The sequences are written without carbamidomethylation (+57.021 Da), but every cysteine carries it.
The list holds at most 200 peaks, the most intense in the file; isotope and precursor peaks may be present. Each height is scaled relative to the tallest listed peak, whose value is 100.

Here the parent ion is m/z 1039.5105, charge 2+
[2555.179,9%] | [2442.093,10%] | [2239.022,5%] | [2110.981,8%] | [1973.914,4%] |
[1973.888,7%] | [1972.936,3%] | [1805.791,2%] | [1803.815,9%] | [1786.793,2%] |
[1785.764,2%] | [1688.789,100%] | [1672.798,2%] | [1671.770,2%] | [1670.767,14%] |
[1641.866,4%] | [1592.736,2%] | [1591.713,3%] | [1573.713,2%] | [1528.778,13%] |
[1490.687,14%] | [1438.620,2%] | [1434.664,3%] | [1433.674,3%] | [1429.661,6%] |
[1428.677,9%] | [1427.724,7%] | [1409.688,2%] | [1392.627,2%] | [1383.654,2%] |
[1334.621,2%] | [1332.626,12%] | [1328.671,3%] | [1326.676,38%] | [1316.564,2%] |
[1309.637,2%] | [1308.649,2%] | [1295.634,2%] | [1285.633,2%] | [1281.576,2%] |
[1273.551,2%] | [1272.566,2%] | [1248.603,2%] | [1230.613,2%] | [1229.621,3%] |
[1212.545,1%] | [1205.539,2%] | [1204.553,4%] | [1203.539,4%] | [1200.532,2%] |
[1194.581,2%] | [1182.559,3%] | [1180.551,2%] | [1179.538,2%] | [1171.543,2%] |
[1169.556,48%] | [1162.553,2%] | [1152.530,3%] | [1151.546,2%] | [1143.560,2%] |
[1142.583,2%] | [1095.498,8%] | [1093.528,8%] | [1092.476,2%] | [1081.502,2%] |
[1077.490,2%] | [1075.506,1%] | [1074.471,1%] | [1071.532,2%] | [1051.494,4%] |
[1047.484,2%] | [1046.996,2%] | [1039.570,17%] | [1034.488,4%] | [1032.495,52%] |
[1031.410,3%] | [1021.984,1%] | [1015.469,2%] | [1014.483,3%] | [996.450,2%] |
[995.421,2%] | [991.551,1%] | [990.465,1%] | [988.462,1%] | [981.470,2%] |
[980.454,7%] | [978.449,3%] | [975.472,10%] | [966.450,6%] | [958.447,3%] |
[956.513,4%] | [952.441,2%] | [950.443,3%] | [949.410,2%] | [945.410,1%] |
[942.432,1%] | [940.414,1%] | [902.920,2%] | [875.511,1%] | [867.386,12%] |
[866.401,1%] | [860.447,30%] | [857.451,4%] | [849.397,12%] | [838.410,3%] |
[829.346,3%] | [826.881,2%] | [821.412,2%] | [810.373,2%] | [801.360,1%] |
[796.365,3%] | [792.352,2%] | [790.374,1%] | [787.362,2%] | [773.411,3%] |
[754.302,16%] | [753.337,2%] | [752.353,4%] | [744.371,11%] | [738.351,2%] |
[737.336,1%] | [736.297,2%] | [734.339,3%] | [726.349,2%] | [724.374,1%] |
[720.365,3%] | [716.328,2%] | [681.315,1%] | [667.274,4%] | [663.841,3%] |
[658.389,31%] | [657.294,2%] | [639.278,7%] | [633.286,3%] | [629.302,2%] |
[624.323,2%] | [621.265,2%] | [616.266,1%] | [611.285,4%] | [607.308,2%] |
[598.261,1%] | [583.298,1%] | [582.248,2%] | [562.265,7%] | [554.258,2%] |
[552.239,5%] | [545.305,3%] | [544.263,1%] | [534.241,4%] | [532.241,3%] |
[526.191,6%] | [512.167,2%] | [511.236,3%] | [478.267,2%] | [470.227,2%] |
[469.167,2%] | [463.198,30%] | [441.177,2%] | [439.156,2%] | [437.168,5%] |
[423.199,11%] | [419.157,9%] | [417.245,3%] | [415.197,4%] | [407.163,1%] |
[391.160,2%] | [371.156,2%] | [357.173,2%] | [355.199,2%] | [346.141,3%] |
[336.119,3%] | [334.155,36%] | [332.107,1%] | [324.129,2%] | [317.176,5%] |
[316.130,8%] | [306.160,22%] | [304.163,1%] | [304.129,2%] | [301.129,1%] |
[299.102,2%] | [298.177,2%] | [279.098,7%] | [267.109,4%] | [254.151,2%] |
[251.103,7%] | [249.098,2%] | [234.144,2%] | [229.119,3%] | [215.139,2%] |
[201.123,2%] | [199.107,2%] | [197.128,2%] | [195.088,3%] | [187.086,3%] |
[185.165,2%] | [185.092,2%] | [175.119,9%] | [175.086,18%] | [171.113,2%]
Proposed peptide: DYGTLTTPSADVIHEMLSK
How sure: 0.99
Modified residues: none
Molecular formula: C90H144N22O32S
Theoretical neutral mass: 2077.0038 Da
Mass error: +1.3 ppm
Backbone bonds with an ion: 16 of 18
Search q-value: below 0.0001
Peak labels: 234.144 y2, 478.267 y4, 607.308 y5, 744.371 y6, 857.451 y7, 956.513 y8, 1142.583 y10, 1229.621 y11, 1326.676 y12, 663.841 y12^2, 1427.724 y13, 1528.778 y14, 1641.866 y15, 279.098 b2, 336.119 b3, 437.168 b4, 752.353 b7, 849.397 b8, 866.401 b16^2, 966.450 b18^2, 726.349 y6-H2O, 1308.649 y12-H2O, 1409.688 y13-H2O, 419.157 b4-H2O, 532.241 b5-H2O, 633.286 b6-H2O, 734.339 b7-H2O, 1203.539 b12-H2O, 251.103 a2, 1204.553 b12-H2O M+1
Further peaks fit a co-eluting peptide: FWEVISDEHGIDPTGTYHGDSDLQLER, 3+, precursor 1039.48. Ions: 175.119 y1, 304.163 y2, 334.155 b2, 417.245 y3, 463.198 b3, 545.305 y4, 562.265 b4, 658.389 y5, 773.411 y6, 860.447 y7, 975.472 y8, 1032.495 y9, 1169.556 y10, 1200.532 b10, 1332.626 y11, 1433.674 y12, 1490.687 y13, 1688.789 y15, 1803.815 y16, 1973.914 y18, 2110.981 y19, 2442.093 y22, 2555.179 y23

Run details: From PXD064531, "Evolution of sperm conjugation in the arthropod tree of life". Experimental condition: organism: Cuerna striata; material: spermatostyles (pooled from several males); extract: SDS-PAGE gel slice, in-gel tryptic digest; fraction: gel slice 2. Enzymatic digestion was performed using trypsin. Instrument = Orbitrap Fusion Lumos.